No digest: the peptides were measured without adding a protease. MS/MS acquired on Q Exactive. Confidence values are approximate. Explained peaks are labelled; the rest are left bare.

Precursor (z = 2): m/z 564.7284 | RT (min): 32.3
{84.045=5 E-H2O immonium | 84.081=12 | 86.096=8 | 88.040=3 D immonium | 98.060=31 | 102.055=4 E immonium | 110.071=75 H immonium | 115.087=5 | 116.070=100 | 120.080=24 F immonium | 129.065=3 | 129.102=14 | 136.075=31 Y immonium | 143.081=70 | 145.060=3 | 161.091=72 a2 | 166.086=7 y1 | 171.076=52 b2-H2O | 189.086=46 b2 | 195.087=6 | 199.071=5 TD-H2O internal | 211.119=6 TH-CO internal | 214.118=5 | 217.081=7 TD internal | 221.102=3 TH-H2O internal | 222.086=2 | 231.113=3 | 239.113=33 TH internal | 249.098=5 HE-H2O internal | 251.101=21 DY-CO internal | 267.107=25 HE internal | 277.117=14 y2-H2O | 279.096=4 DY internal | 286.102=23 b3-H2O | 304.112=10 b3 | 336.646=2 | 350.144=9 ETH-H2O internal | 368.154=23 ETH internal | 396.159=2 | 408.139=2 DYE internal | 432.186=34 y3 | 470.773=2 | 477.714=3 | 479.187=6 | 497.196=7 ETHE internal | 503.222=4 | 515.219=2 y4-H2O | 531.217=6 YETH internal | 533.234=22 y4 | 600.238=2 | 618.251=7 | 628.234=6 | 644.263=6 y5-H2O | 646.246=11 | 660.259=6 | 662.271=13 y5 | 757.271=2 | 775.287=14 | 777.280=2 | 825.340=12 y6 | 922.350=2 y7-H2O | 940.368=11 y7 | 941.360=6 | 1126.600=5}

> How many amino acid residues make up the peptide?
It has 9 residues.

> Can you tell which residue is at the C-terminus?
That is phenylalanine (F).

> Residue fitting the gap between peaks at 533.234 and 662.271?
That is a gap of 129.037, so it matches glutamate (E) (residue mass 129.043).

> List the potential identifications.
STDYETHEF (99%)

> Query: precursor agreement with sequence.
A theoretical m/z of 564.7276 puts the error at +1.3 ppm.

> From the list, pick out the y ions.
y1, y3, y4, y5, y6 and y7.